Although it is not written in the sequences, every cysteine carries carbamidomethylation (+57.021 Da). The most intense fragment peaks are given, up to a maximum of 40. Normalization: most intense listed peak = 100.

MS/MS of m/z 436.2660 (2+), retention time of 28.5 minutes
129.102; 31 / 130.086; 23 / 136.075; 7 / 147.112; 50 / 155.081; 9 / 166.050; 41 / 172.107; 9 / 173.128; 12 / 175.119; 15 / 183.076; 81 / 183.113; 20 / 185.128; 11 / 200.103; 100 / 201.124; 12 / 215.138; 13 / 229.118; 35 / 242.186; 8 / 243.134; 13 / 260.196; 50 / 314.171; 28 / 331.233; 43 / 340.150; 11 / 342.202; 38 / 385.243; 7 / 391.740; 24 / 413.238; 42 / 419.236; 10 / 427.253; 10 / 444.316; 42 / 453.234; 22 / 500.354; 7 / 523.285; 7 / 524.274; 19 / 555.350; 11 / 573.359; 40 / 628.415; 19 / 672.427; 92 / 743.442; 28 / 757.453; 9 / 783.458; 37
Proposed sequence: AQVELALK
Estimated probability: 99%
Lower-ranked matches: -
Modified residues: none | Explained intensity: 80% | Backbone bonds with an ion: 6 of 7 | Stretches of unproven order: A1-Q2
What each peak is:
mz,ion
129.102,y1-H2O
130.086,y1-NH3
147.112,y1
172.107,a2
183.076,b2-NH3
185.128,internal LA
200.103,b2
201.124,internal VE-CO
215.138,internal EL-CO
229.118,internal VE
242.186,y2-H2O
243.134,internal EL
260.196,y2
314.171,internal ELA
331.233,y3
342.202,internal VEL
391.740,y7-H2O^2
413.238,internal VELA
427.253,internal ELAL
444.316,y4
523.285,b5-H2O
524.274,b5-NH3
555.350,y5-H2O
573.359,y5
672.427,y6
783.458,y7-NH3

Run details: The enzyme used for digestion was trypsin. Fragmentation: HCD; instrument: Q Exactive.